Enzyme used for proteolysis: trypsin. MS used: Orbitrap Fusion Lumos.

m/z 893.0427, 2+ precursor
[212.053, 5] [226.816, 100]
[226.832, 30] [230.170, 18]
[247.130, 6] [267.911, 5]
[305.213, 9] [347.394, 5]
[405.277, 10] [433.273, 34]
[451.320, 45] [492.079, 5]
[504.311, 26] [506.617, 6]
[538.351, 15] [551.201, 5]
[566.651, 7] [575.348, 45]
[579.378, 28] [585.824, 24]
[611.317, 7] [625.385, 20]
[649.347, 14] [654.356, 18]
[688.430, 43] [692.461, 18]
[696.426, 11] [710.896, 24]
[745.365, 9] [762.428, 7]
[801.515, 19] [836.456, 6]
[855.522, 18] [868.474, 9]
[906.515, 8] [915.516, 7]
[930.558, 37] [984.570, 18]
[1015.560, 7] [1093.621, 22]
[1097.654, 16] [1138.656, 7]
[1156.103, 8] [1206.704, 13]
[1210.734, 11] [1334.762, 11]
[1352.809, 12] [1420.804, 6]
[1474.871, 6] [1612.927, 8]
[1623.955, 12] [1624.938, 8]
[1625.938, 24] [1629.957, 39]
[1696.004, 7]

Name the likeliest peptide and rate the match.
(tmtpro)-QAAILEYLQK(tmtpro)
Confidence: 0.99

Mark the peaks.
305.213 -> cleaved tag, 405.277 -> a1, 433.273 -> b1, 451.320 -> y1, 504.311 -> b2, 575.348 -> b3, 579.378 -> y2, 688.430 -> b4, 692.461 -> y3, 801.515 -> b5, 855.522 -> y4, 930.558 -> b6, 984.570 -> y5, 1093.621 -> b7, 1097.654 -> y6, 1206.704 -> b8, 1210.734 -> y7, 1334.762 -> b9, 1352.809 -> y9

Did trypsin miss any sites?
The peptide contains none.